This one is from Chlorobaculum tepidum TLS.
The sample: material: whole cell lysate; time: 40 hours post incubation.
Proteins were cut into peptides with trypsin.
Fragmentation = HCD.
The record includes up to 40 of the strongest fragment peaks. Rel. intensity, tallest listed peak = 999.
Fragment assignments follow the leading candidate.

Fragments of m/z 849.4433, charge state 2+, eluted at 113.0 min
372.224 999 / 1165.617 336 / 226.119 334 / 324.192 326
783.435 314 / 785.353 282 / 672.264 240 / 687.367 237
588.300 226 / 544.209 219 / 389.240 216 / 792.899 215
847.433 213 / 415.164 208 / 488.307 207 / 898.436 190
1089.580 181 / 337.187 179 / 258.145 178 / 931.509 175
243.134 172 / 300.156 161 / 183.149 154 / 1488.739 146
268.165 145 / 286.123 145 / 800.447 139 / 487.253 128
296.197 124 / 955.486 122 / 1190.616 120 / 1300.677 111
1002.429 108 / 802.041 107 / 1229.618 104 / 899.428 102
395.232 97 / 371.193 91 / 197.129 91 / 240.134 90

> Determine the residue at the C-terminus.
The residue is lysine (K).

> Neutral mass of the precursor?
Take the m/z, subtract 1.00728, multiply what remains by 2, and you get 1696.872 Da.

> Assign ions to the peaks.
| m/z | ion |
|---|---|
| 372.224 | y3+ +PQK |
| 487.253 | y4+ +D |
| 588.300 | y5+ +T |
| 687.367 | y6+ +V |
| 800.447 | y7+ +I |
| 792.899 | y14++ |
| 268.165 | b3+ +IPG |
| 785.353 | b7+ |
| 898.436 | b8+ +I |
| 258.145 | y2-NH3+ |
| 183.149 | a2+ |
| 226.119 | int PQ |
| 286.123 | int PGM |
| 371.193 | int EQI |
| 415.164 | int PGME |
| 544.209 | int PGMEE |
| 672.264 | int PGMEEQ |

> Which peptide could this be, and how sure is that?
IPGMEEQIIVTDPQK, very high

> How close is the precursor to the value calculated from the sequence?
theoretical_mz=849.4426; error=+0.9 ppm.

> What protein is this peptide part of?
DNA translocase FtsK (ftsK, Q8KBK0), residues 523 to 537.

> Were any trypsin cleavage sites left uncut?
It has none.